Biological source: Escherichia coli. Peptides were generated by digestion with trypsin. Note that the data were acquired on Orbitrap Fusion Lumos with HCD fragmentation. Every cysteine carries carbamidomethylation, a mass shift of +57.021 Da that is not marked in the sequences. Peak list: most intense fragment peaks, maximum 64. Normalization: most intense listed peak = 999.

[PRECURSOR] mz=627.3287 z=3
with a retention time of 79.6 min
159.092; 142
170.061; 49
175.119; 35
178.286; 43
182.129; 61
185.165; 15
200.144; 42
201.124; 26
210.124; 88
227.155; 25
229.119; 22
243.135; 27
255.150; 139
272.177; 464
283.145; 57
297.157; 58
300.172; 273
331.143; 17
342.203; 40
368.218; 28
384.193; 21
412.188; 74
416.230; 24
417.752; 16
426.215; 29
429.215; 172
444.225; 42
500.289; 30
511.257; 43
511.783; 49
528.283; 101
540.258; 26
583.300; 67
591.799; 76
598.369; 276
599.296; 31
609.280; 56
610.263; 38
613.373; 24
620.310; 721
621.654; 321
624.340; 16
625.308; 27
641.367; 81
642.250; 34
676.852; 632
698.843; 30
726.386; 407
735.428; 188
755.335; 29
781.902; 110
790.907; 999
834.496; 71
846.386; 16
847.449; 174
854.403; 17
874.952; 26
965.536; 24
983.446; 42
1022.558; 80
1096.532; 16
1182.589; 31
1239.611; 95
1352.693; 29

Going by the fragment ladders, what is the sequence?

The precursor is at m/z 627.3287, its charge is 3+, and its neutral mass is 1878.964 Da.

Start at 19.018 (water plus a proton) and follow the y series from the C-terminus:
y1 175.119: +156.101 = R
y(n) 598.369: +423.250 = a gap, not read here
y(n) 735.428: +137.059 = H
y(n) 834.496: +99.068 = V
y(n) 965.536: +131.040 = M
y(n) 1022.558: +57.022 = G
y(n) 1182.589: +160.031 = C(+57.02)
y(n) 1239.611: +57.022 = G
y(n) 1352.693: +113.082 = L/I
From the last y ion up to MH+: 527.28 = a gap, not read here

b series from the N-terminal end, starting value H+ (1.007):
b2 300.172: +299.165 = possibly L/I + W (order not shown)
b3 429.215: +129.043 = E
b4 528.283: +99.068 = V
b5 641.367: +113.084 = L/I

So far the sequence reads [gap 299.165]EVLGCGMVH[gap 423.250]R, with masses in place of the unread parts. Each L may be isoleucine.

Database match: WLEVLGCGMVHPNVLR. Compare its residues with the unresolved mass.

The gap of 299.165 is WL, calculated 299.163.
The gap of 423.250 is PNVL, calculated 423.248.
Peptide mass: 1878.960 Da (calculated).

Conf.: 0.99
Ion assignments:
- 790.907: y14(2+)
- 620.310: y11(2+)
- 676.852: y12(2+)
- 272.177: a2
- 726.386: y13(2+)
- 621.654: p-NH3(3+)
- 598.369: y5
- 300.172: b2
- 735.428: y6
- 847.449: y15(2+)
- 429.215: b3
- 159.092: Imm-W
- 781.902: y14-H2O(2+)
- 528.283: b4
- 1239.611: y11
- 641.367: b5
- 1022.558: y9
- 591.799: y10(2+)
- 834.496: y7
- 511.783: y9(2+)
- 342.203: int(LEV)
- 175.119: y1
- 1182.589: y10
- 500.289: a4
- 1352.693: y12
- 368.218: y6(2+)
- 243.135: int(LE)
- 201.124: int(EV-CO)
- 965.536: y8
- 613.373: a5
- 229.119: int(EV)
- 331.143: int(LGC)
- 417.752: y7(2+)